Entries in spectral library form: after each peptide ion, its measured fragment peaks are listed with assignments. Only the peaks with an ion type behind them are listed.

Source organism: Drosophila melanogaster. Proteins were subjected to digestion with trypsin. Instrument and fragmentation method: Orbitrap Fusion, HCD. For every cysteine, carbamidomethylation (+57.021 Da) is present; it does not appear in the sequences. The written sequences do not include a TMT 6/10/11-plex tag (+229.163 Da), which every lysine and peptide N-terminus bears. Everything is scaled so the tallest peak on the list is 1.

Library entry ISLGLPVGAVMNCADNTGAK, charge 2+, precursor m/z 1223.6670
230.170 = 1.00 = whole tag
315.259 = 0.34 = a1
325.186 = 0.10 = internal PVGA
343.254 = 0.26 = b1
376.275 = 0.42 = y1
424.255 = 0.07 = internal PVGAV
430.286 = 0.38 = b2
504.333 = 0.24 = y3
515.375 = 0.08 = a3
543.369 = 0.14 = b3
600.391 = 0.92 = b4
605.382 = 0.26 = y4
685.480 = 0.26 = a5
702.396 = 0.07 = y5-NH3
713.475 = 0.61 = b5
719.425 = 0.13 = y5
834.449 = 0.09 = y6
909.596 = 0.09 = b7
1037.660 = 0.15 = b9
1065.517 = 0.10 = y8
1179.564 = 0.08 = y9
1310.599 = 0.11 = y10
Posterior probability: 99%